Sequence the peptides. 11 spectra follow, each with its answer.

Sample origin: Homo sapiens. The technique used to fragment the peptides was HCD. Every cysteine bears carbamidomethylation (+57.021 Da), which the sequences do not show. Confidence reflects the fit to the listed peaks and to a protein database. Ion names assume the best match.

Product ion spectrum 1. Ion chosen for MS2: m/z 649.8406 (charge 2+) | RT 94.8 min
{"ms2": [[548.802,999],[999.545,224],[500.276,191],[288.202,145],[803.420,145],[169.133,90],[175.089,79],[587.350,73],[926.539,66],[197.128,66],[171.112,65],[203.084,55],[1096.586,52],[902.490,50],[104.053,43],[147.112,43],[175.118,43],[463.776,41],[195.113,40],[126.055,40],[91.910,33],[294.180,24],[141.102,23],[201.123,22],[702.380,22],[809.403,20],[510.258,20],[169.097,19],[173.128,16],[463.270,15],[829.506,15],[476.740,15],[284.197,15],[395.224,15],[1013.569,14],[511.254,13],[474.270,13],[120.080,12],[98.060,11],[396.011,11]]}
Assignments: 175.118 [y1] | 288.202 [y2] | 474.270 [y4] | 587.350 [y5] | 702.380 [y6] | 803.420 [y7] | 902.490 [y8] | 999.545 [y9] | 500.276 [y9^2] | 548.802 [y10^2] | 203.084 [b2] | 175.089 [a2] | 141.102 [int. AP-CO] | 169.097 [int. AP] | 169.133 [int. PV-CO] | 171.112 [int. LG] | 173.128 [int. VT-CO] | 195.113 [int. PP] | 197.128 [int. PV] | 201.123 [int. VT] | 294.180 [int. PPV] | 510.258 [int. PPVTD] | 104.053 [imm M]
Match: MAPPVTDLGELR
How sure: firm

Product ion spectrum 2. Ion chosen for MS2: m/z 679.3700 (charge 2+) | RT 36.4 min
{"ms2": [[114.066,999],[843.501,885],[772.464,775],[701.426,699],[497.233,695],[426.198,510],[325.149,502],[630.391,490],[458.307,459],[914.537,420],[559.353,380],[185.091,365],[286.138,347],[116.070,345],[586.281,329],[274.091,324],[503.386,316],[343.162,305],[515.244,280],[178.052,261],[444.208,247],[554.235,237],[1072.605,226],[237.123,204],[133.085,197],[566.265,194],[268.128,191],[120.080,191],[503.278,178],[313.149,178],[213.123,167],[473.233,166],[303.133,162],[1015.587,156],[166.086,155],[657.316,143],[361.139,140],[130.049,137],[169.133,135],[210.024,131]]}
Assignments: 458.307 [y4] | 559.353 [y5] | 630.391 [y6] | 701.426 [y7] | 772.464 [y8] | 843.501 [y9] | 914.537 [y10] | 1015.587 [y11] | 1072.605 [y12] | 185.091 [b2] | 286.138 [b3] | 343.162 [b4] | 444.208 [b5] | 515.244 [b6] | 586.281 [b7] | 657.316 [b8] | 268.128 [b3-H2O] | 325.149 [b4-H2O] | 426.198 [b5-H2O] | 497.233 [b6-H2O]
Match: [+42.0106]-AATGTAAAAATGRLL
How sure: good

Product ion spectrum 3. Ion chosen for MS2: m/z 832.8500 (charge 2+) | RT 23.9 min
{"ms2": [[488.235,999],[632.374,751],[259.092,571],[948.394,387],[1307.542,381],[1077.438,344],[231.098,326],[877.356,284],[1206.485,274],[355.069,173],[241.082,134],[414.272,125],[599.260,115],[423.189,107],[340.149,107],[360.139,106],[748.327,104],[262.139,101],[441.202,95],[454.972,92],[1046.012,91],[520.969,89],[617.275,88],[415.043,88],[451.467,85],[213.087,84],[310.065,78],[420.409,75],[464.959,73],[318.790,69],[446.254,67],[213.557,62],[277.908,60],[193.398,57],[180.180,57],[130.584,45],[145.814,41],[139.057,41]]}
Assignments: 262.139 [y2] | 488.235 [y4] | 617.275 [y5] | 748.327 [y6] | 877.356 [y7] | 948.394 [y8] | 1077.438 [y9] | 1206.485 [y10] | 1307.542 [y11] | 259.092 [b2] | 599.260 [y5-H2O] | 241.082 [b2-H2O] | 340.149 [b3-H2O] | 441.202 [b4-H2O] | 231.098 [a2] | 360.139 [int. TEE]
Match: EEVTEEAEMEPEDK
How sure: good

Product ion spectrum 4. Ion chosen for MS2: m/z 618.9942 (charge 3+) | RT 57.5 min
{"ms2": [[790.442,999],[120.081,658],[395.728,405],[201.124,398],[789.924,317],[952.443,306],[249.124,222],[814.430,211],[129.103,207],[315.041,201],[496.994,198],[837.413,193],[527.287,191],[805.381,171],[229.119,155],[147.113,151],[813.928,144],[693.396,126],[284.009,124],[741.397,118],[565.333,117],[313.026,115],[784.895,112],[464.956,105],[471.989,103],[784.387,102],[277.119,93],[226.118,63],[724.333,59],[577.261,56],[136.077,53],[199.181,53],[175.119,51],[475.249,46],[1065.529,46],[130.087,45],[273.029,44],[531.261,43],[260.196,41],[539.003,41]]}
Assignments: 147.113 [y1] | 260.196 [y2] | 565.333 [y5] | 693.396 [y6] | 790.442 [y7] | 395.728 [y7^2] | 813.928 [y14^2] | 229.119 [b2] | 805.381 [b7] | 952.443 [b8] | 1065.529 [b9] | 129.103 [y1-H2O] | 130.087 [y1-NH3] | 201.124 [a2] | 226.118 [int. PQ] | 249.124 [int. EF-CO] | 277.119 [int. EF] | 531.261 [int. PQSAF] | 120.081 [imm F] | 814.430 [y14^2+i]
Match: DLFGDKEFLPQSAFLK
How sure: good

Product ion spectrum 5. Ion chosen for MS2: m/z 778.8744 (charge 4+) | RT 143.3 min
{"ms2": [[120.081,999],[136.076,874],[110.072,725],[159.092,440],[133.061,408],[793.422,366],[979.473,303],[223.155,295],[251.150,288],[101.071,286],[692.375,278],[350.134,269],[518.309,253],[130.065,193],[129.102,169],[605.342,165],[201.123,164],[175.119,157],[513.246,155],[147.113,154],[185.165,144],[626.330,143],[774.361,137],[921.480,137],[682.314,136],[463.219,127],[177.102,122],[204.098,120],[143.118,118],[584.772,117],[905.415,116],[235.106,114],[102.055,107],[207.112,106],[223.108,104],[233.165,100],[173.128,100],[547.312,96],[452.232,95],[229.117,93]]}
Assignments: 175.119 [y1] | 518.309 [y4] | 605.342 [y5] | 692.375 [y6] | 793.422 [y7] | 921.480 [y8] | 251.150 [b2] | 513.246 [b4] | 626.330 [b5] | 584.772 [b10^2] | 682.314 [b17^3] | 223.155 [a2] | 201.123 [int. ID-CO] | 229.117 [int. ID] | 101.071 [imm Q] | 102.055 [imm E] | 110.072 [imm H] | 120.081 [imm F] | 159.092 [imm W]
Match: HIDFLNQDNAVSHHTWEFQTSSPVFR
How sure: good

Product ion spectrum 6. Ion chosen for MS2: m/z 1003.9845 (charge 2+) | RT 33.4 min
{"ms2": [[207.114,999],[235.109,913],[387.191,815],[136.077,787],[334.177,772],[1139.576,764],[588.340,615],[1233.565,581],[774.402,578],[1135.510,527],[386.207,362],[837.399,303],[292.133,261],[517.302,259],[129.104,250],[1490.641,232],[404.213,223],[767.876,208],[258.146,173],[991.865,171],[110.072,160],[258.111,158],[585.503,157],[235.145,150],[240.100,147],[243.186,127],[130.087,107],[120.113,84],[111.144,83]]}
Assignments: 404.213 [y3] | 517.302 [y4] | 588.340 [y5] | 774.402 [y7] | 1139.576 [y10] | 837.399 [y14^2] | 235.109 [b2] | 334.177 [b3] | 1233.565 [b10] | 1490.641 [b13] | 129.104 [y1-H2O] | 130.087 [y1-NH3] | 258.146 [y2-H2O] | 386.207 [y3-H2O] | 387.191 [y3-NH3] | 207.114 [a2] | 240.100 [int. QE-H2O] | 258.111 [int. QE] | 292.133 [int. YQ] | 110.072 [imm H] | 136.077 [imm Y]
Match: AYVYQNEHEVGEAIQEK
How sure: good

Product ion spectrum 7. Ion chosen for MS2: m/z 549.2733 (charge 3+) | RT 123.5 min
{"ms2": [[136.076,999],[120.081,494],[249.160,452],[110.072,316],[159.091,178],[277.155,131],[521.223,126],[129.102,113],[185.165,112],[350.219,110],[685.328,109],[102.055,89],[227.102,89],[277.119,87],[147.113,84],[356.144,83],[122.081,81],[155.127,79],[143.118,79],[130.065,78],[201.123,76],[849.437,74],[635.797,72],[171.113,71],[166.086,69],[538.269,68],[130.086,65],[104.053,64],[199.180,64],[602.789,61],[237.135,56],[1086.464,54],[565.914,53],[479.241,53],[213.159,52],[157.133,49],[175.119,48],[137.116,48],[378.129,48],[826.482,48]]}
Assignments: 166.086 [y1] | 521.223 [y4] | 1086.464 [y9] | 635.797 [y11^2] | 685.328 [y12^2] | 277.155 [b2] | 277.119 [y2-H2O] | 249.160 [a2] | 143.118 [int. VA-CO] | 171.113 [int. VA] | 185.165 [int. LV-CO] | 213.159 [int. LV] | 227.102 [int. PE] | 356.144 [int. PEE] | 102.055 [imm E] | 110.072 [imm H] | 120.081 [imm F] | 136.076 [imm Y]
Match: YLVALGHAYHPEEF
How sure: good

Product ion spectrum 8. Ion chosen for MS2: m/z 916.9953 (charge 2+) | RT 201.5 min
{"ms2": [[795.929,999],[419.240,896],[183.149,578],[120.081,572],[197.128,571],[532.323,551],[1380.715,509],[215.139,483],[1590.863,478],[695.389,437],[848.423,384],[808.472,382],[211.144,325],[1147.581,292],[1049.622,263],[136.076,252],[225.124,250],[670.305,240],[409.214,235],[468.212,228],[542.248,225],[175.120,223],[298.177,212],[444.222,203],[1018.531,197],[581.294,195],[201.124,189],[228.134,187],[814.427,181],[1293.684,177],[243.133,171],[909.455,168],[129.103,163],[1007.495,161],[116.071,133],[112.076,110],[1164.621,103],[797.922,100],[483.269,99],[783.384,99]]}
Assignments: 175.120 [y1] | 419.240 [y3] | 532.323 [y4] | 695.389 [y5] | 808.472 [y6] | 1049.622 [y8] | 1293.684 [y10] | 1380.715 [y11] | 1590.863 [y13] | 795.929 [y13^2] | 243.133 [b2] | 225.124 [b2-H2O] | 1007.495 [b9-H2O] | 116.071 [a1] | 215.139 [a2] | 183.149 [int. PL-CO] | 197.128 [int. VP] | 201.124 [int. LS] | 211.144 [int. PL] | 298.177 [int. PLS] | 542.248 [int. PLSED] | 670.305 [int. PLSEDQ] | 120.081 [imm F] | 136.076 [imm Y]
Match: [+42.0106]-TVPLSEDQLLYLPFR
How sure: firm

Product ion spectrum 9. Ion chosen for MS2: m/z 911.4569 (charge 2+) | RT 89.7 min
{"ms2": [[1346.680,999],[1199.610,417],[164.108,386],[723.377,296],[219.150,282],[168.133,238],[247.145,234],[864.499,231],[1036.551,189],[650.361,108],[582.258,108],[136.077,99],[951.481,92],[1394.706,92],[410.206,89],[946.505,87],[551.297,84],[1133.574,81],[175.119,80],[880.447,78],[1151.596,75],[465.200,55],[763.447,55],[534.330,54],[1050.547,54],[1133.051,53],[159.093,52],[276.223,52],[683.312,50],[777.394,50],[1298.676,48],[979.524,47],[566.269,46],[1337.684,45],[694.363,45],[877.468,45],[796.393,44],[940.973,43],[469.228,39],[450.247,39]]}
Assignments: 175.119 [y1] | 450.247 [y4] | 551.297 [y5] | 650.361 [y6] | 763.447 [y7] | 864.499 [y8] | 979.524 [y9] | 1036.551 [y10] | 1199.610 [y11] | 1346.680 [y12] | 136.077 [imm Y]
Match: EFKAFYGDTLVTGFAR
How sure: good

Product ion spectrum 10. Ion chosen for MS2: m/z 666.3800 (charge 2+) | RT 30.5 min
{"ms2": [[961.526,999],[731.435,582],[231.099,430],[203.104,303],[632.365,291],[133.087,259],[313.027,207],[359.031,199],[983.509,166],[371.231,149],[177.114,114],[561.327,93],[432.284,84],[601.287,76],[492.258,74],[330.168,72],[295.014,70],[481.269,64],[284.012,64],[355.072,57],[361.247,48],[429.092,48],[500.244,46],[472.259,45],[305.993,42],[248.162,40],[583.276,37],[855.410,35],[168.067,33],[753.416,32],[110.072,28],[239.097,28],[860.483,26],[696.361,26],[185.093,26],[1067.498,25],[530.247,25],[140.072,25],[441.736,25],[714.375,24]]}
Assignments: 248.162 [y2] | 361.247 [y3] | 432.284 [y4] | 561.327 [y5] | 632.365 [y6] | 731.435 [y7] | 860.483 [y8] | 961.526 [y9] | 481.269 [y9^2] | 472.259 [y9-H2O^2] | 441.736 [b8-H2O^2] | 203.104 [int. TE-CO] | 231.099 [int. TE] | 330.168 [int. TEV]
Match: [+43.0058]-AKKTEVAEALTK
How sure: good

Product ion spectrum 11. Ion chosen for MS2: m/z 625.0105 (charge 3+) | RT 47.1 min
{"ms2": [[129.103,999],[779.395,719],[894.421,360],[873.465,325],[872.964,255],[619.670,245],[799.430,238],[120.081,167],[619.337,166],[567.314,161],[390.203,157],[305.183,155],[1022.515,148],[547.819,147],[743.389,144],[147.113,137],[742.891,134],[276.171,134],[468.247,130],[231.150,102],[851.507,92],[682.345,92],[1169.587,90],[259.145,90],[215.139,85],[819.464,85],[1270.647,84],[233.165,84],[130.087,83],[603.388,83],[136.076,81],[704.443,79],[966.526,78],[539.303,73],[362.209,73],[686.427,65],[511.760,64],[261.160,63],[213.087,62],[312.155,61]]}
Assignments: 147.113 [y1] | 305.183 [y3] | 468.247 [y4] | 567.314 [y5] | 682.345 [y6] | 779.395 [y7] | 390.203 [y7^2] | 894.421 [y8] | 1022.515 [y9] | 511.760 [y9^2] | 1169.587 [y10] | 1270.647 [y11] | 742.891 [y13^2] | 799.430 [y14^2] | 872.964 [y15^2] | 276.171 [b2] | 603.388 [b5] | 704.443 [b6] | 851.507 [b7] | 547.819 [b9^2] | 129.103 [y1-H2O] | 130.087 [y1-NH3] | 259.145 [b2-NH3] | 686.427 [b6-H2O] | 539.303 [b9-NH3^2] | 619.337 [prec-NH3^3] | 213.087 [int. DP] | 215.139 [int. IT] | 233.165 [int. FI-CO] | 261.160 [int. FI] | 312.155 [int. PDV] | 362.209 [int. FIT] | 120.081 [imm F] | 136.076 [imm Y] | 619.670 [prec-NH3^3+i] | 743.389 [y13^2+i] | 873.465 [y15^2+i]
Match: KFITLTFKDPDVYSAK
How sure: firm